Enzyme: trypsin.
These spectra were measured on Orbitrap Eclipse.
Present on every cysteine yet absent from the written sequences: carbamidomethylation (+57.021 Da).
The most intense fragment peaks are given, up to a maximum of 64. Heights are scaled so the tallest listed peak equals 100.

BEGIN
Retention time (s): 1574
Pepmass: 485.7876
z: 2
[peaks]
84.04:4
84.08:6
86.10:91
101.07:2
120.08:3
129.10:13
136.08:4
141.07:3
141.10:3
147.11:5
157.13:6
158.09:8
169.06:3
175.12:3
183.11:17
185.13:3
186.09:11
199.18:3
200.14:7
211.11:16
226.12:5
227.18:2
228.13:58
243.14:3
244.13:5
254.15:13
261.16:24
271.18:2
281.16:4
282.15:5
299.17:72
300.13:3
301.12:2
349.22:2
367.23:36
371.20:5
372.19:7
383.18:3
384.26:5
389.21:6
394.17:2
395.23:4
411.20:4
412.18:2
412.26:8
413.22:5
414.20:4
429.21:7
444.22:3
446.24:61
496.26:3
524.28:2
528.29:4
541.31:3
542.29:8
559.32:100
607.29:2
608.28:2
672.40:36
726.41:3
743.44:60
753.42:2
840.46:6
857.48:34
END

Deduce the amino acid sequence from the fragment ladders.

The uncharged mass of the precursor at m/z 485.7876 (2+) is 969.561 Da.

y series, reading in from the C-terminus, initial value water plus a proton (19.018):
y1 147.11: +128.09 = K
y2 261.16: +114.05 = N
y3 389.21: +128.05 = Q
y4 446.24: +57.03 = G
y5 559.32: +113.08 = L/I
y6 672.40: +113.08 = L/I
y7 743.44: +71.04 = A
y8 857.48: +114.04 = N
Gap from the last y ion to MH+: 113.09 = L/I

b series, reading in from the N-terminus, initial value a proton (1.007):
b2 228.13: +227.12 = possibly A + R, or L/I + N, or Q + V (order not shown)
b3 299.17: +71.04 = A
b4 412.26: +113.09 = L/I

Calculated mass 969.561 Da; matched peptide INAIIGQNK. Note that the steps do not separate L from I.

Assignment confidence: 99%
Peak identities:
  84.04 immonium Q-NH3
  84.08 immonium K-NH3
  86.10 immonium L/I
  101.07 immonium Q
  129.10 y(1)-H2O+
  147.11 y(1)+
  157.13 int. AI-CO
  158.09 int. NA-CO
  185.13 int. AI
  186.09 int. NA
  199.18 int. II-CO
  200.14 a(2)+
  211.11 b(2)-NH3+
  227.18 int. II
  228.13 b(2)+
  243.14 y(2)-H2O+
  244.13 y(2)-NH3+
  261.16 y(2)+
  271.18 a(3)+
  281.16 b(3)-H2O+
  282.15 b(3)-NH3+
  299.17 b(3)+
  300.13 int. GQN
  371.20 y(3)-H2O+
  372.19 y(3)-NH3+
  384.26 a(4)+
  389.21 y(3)+
  395.23 b(4)-NH3+
  412.26 b(4)+
  413.22 int. IGQN
  429.21 y(4)-NH3+
  446.24 y(4)+
  542.29 y(5)-NH3+
  559.32 y(5)+
  672.40 y(6)+
  726.41 y(7)-NH3+
  743.44 y(7)+
  840.46 y(8)-NH3+
  857.48 y(8)+